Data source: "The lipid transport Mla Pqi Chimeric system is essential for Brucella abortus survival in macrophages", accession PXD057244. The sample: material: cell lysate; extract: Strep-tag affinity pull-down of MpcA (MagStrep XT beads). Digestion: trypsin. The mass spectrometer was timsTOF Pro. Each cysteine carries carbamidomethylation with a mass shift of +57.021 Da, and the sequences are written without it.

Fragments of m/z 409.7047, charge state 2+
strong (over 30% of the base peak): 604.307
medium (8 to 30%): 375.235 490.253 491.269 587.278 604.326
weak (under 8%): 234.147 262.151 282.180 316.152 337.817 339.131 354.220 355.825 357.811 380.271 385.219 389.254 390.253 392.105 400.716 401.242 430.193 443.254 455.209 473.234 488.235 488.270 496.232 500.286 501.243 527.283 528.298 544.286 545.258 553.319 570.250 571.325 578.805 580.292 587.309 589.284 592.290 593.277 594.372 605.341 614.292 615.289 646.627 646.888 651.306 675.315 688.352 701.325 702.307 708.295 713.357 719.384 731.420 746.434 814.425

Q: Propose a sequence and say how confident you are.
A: DVNDLSR (98%)

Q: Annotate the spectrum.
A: y5 (604.307) | y5-17 (587.278) | y3 (375.235) | y4 (490.253) | int NDLS (430.193) | y4-17 (473.234) | y2 (262.151) | int DLS (316.152)

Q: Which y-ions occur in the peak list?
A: y2, y3, y4 and y5.

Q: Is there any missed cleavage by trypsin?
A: It has none.

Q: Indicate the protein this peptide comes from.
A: Acetolactate synthase (ilvB, Q57CB8), residues 154 to 160.

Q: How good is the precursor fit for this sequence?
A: The calculated m/z is 409.7038, so the error is +2.3 ppm.